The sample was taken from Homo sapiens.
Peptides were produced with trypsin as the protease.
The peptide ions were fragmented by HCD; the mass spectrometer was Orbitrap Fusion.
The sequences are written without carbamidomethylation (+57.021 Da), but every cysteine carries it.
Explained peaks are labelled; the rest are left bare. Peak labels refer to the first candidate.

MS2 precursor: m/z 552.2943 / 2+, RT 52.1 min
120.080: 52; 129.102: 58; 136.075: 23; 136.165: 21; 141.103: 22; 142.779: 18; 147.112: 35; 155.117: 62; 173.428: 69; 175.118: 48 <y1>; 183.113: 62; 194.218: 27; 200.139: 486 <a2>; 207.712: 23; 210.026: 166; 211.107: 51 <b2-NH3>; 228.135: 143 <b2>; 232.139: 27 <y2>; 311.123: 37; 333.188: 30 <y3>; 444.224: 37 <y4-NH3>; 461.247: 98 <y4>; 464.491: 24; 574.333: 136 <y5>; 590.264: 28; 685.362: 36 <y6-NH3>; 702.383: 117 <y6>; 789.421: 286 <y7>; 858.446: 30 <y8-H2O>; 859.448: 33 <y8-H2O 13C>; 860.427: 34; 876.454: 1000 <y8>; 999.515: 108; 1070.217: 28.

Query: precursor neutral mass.
The calculation (m/z − 1.00728) × 2 returns 1102.574 Da.

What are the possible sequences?
1. NLSSQLQTGR (0.99)

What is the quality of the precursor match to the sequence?
m/z calculated: 552.2938. Resulting error: +0.9 ppm.

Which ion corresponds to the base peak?
The ion observed at m/z 876.454 is y8. It represents the last 8 residues (SSQLQTGR), charge 1+.

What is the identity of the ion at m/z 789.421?
mz=789.421; ion=y7; description=the last 7 residues (SQLQTGR), charge 1+